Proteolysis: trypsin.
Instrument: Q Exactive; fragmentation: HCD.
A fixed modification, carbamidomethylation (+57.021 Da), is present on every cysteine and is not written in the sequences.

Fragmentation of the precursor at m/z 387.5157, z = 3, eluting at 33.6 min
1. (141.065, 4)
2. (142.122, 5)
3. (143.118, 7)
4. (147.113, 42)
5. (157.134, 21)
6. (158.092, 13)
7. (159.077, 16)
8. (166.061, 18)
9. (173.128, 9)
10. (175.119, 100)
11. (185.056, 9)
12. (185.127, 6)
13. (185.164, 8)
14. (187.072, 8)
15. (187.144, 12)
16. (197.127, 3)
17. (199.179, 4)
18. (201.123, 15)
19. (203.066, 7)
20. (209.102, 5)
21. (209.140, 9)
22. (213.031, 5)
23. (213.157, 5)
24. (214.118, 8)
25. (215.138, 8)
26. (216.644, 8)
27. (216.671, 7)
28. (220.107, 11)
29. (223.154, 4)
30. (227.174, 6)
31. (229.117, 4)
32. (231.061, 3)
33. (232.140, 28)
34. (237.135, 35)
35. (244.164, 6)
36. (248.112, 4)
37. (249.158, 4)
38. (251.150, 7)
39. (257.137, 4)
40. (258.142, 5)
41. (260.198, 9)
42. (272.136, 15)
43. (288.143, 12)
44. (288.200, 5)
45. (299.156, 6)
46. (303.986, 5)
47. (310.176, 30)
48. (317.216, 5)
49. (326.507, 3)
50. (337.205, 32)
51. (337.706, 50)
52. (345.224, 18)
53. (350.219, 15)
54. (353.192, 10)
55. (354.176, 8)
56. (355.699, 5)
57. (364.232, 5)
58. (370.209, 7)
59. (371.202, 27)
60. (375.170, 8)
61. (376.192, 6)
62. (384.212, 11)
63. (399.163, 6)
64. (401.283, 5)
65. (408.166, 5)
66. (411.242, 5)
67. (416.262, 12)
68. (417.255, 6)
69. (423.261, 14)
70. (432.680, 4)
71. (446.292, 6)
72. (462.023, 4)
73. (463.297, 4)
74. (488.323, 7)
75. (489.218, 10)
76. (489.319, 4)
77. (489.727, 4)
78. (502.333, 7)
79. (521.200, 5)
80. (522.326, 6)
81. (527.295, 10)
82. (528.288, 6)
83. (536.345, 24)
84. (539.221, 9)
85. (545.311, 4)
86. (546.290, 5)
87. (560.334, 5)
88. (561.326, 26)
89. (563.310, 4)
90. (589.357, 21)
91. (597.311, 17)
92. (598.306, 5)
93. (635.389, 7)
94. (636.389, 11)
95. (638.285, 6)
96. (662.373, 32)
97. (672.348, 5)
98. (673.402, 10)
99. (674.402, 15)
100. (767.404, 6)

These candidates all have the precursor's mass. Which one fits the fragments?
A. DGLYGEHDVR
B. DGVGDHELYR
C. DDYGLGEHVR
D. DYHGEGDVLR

C

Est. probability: 99%
Matched peaks: y1 (175.12) | y5 (597.31) | y1-NH3 (158.09) | y7++ (384.21) | a2 (203.07) | y5++ (299.16) | y7 (767.40) | y3 (411.24) | y6++ (355.70) | b2 (231.06)